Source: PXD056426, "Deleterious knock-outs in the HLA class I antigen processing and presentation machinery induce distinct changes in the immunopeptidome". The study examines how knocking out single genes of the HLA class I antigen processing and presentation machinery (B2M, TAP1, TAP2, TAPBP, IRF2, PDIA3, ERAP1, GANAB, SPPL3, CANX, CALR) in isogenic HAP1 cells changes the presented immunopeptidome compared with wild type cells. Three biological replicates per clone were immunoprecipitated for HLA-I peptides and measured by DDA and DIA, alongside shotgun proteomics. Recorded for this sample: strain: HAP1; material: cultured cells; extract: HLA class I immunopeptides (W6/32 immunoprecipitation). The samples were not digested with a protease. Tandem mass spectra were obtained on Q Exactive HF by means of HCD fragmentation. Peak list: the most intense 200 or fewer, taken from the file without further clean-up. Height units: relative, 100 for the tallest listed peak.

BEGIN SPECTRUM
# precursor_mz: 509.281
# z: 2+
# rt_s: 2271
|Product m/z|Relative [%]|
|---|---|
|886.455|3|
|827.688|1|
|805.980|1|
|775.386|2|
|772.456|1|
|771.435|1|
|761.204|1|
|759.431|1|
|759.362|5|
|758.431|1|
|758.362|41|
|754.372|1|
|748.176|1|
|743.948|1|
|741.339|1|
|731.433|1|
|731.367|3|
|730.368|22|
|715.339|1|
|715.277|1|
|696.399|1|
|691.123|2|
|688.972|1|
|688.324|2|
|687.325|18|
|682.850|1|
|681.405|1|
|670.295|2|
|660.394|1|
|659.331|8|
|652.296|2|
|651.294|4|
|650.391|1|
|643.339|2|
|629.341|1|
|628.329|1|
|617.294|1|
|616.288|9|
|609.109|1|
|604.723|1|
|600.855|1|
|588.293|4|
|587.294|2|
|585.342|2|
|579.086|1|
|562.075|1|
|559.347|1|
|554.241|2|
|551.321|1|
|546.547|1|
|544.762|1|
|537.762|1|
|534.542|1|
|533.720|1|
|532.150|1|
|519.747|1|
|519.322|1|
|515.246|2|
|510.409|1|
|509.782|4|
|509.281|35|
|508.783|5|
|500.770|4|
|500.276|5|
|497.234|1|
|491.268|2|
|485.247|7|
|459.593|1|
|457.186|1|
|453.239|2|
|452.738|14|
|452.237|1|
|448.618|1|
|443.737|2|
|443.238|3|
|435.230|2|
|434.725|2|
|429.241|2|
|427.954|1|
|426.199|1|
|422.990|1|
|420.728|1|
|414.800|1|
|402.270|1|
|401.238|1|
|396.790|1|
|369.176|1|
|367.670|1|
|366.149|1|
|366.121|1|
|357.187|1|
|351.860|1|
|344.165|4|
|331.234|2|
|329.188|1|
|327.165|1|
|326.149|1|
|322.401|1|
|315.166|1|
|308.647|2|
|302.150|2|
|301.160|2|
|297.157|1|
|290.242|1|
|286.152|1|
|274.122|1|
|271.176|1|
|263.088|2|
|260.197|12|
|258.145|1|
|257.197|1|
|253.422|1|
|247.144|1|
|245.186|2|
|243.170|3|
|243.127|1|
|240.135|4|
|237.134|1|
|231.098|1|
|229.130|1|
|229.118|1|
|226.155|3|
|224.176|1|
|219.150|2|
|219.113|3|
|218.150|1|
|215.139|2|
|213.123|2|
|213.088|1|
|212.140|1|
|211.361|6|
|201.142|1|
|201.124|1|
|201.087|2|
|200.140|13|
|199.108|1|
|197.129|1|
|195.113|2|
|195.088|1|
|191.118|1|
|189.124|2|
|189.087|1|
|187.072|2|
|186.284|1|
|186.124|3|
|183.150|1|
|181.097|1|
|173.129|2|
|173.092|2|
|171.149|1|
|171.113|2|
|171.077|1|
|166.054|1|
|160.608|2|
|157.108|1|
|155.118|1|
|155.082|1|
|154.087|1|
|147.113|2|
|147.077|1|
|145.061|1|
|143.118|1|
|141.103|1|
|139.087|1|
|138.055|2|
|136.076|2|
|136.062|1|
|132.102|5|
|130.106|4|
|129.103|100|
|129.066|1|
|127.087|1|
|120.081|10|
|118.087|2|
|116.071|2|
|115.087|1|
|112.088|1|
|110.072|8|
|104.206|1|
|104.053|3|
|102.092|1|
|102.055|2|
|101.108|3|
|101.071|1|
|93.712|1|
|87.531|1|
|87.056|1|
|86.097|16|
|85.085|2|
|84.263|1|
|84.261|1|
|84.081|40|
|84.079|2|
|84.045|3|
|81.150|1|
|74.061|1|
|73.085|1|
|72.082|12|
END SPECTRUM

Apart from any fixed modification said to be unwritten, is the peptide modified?
Nope.

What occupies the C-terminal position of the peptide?
L/I = leucine or isoleucine.

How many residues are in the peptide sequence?
9 residues.

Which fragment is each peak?
758.362,b7
84.081,Imm-K-NH3
509.281,precursor++
730.368,a7
687.325,b6
86.097,Imm-L/I
260.197,y2
616.288,b5
659.331,a6
485.247,b4
132.102,y1
759.362,b7 13C
500.276,precursor-H2O++
500.770,precursor-NH3++
509.782,precursor++ 13C
588.293,a5
344.165,b6++
243.170,y2-NH3
104.053,Imm-M
101.108,Imm-K
731.367,a7 13C
886.455,b8
84.045,Imm-E-H2O
688.324,b6 13C
308.647,b5++
434.725,b8-H2O++
331.234,y3
435.230,b8-H2O++ 13C
102.055,Imm-E
670.295,b6-NH3
85.085,Imm-K-NH3 13C
741.339,b7-NH3
243.127,b4++
402.270,y4
271.176,internal-AAK
617.294,b5 13C
101.071,Imm-Q
286.152,b2
357.187,b3
112.088,Imm-R-NH3
274.122,internal-MAA

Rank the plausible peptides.
1. REAQMAAKL, 99%